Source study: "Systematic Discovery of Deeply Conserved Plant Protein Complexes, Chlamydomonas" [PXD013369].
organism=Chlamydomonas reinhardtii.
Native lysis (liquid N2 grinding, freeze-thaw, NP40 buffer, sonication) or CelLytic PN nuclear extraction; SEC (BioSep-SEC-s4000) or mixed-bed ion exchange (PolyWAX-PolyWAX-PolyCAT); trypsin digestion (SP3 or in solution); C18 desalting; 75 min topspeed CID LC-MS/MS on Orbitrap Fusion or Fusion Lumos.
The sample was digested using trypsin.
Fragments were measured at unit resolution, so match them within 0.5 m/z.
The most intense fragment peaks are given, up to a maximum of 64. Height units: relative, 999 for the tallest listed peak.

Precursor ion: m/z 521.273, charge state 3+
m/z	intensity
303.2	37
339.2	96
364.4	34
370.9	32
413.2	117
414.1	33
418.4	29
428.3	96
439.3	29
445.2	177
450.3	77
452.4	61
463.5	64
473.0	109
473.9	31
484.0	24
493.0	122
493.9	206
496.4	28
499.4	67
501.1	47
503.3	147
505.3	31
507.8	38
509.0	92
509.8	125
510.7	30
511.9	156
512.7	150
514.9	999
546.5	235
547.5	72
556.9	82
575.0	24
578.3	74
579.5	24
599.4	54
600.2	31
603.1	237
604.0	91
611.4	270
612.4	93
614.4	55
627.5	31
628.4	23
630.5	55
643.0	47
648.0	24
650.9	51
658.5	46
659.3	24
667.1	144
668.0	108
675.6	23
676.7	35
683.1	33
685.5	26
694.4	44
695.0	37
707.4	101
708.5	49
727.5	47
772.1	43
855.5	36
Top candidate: KGELADLQEQFQR [very high]
Mods: none; Elemental formula: C67H108N20O23; Explained intensity: 15%; Cleavages seen: 7 of 12; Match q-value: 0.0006; Species: Chlamydomonas reinhardtii; Order taken from the database: K1-A5, Q12-R13
Labelled peaks: 303.2 -> y2, 428.3 -> b4 or b8++, 450.3 -> y3, 493.0 -> b9++, 499.4 -> b5, 556.9 -> b10++, 578.3 -> y4, 579.5 -> y4 iso1, 614.4 -> b6, 707.4 -> y5, 708.5 -> y5 iso1, 727.5 -> b7, 855.5 -> b8